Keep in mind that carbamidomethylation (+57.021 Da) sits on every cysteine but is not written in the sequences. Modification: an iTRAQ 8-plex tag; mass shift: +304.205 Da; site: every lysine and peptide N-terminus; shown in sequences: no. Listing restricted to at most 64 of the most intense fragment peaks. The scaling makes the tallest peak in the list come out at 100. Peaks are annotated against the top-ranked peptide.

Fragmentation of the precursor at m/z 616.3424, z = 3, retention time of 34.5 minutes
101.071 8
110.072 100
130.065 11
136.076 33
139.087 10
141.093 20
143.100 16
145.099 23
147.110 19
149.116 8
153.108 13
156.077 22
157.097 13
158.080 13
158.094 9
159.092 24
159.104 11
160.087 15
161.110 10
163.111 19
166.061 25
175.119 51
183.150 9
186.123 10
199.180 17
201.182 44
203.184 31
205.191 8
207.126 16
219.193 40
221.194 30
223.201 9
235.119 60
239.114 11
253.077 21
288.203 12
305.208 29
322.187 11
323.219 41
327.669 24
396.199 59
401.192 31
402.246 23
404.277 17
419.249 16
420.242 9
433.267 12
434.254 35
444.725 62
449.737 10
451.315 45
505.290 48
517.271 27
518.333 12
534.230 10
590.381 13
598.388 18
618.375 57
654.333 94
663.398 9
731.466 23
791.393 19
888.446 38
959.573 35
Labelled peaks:
* 110.072 = immonium H
* 158.094 = y1-NH3
* 175.119 = y1
* 207.126 = int(PH-CO)
* 235.119 = int(PH)
* 288.203 = y2
* 327.669 = y5^2+
* 396.199 = y6^2+
* 402.246 = y3
* 434.254 = b1
* 444.725 = y7^2+
* 505.290 = b2
* 517.271 = y4
* 590.381 = a3
* 618.375 = b3
* 654.333 = y5
* 731.466 = b4
* 791.393 = y6
* 888.446 = y7
* 959.573 = b6
Candidates, best first:
#1 EAILLDPHHDNIR - 99%
PTMs: only the fixed ones
Calculated mass: 1846.0004 Da
Precursor error: +2.7 ppm
Intensity explained: 50%
Bonds covered: 11 of 12
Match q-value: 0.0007
Protein match: Ribosomal protein L15 (C7M84_003377, A0A423TN92)
Peptide ends: one end was not made by the enzyme

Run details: Material from Penaeus vannamei was analysed. The sample: material: hepatopancreas; treatment: white spot syndrome virus infection; time: 12 h post infection. Protease for the digest: trypsin. MS/MS acquired on Q Exactive HF.